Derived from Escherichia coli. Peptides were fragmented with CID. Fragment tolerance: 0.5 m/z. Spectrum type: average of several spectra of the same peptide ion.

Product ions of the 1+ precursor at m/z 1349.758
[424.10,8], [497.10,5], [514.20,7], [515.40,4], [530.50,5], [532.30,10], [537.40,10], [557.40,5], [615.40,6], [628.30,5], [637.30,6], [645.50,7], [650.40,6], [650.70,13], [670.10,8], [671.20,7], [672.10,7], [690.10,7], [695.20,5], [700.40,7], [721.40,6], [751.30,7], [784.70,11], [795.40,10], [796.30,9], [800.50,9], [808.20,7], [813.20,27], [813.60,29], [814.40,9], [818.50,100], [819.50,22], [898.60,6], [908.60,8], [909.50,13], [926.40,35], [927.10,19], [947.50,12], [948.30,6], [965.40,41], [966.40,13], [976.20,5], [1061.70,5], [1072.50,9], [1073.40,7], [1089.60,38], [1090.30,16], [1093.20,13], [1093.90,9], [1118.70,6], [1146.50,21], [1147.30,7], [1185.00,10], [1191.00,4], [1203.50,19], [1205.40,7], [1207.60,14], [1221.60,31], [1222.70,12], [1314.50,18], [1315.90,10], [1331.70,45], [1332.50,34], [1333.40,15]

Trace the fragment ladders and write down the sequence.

Precursor m/z = 1349.758, charge = 1+, neutral mass = 1348.751 Da.

Stepping through the y ions from the C-terminus, beginning from water plus a proton (19.018):
y ion 818.50: +799.48 = a gap of unknown composition
y ion 965.40: +146.90 = F
y ion 1207.60: +242.20 = a gap that fits E + L/I, or K/Q + N (order open)
Remainder from the last y ion to MH+: 142.16 = a gap consistent with A + A

b series, reading in from the N-terminus, initial value a proton (1.007):
b ion 532.30: +531.29 = a gap of unknown composition
b ion 813.20: +280.90 = a gap of unknown composition
b ion 926.40: +113.20 = L/I
b ion 1089.60: +163.20 = Y
b ion 1146.50: +56.90 = G
b ion 1203.50: +57.00 = G
Subtracting water and the last b ion from MH+: 128.25 = K/Q

From these steps alone: [gap 142.16][gap 242.20]F[gap 280.90]LYGG(K/Q). Mass does not tell L from I, so L stands for either.

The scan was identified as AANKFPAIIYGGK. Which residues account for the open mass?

AA accounts for the 142.16 gap (calc. 142.074).
NK accounts for the 242.20 gap (calc. 242.138).
PAI accounts for the 280.90 gap (calc. 281.174).
Calculated mass 1348.750 Da; observed 1348.751 Da.

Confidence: 99%
Matched peaks:
b5	532.30
b8-H2O	795.40
b8	813.20
y8	818.50
y8 M+1	819.50
b9	926.40
y9	965.40
y9 M+1	966.40
b10	1089.60
b11	1146.50
b11 M+1	1147.30
b12	1203.50
y11	1207.60
precursor-H2O	1331.70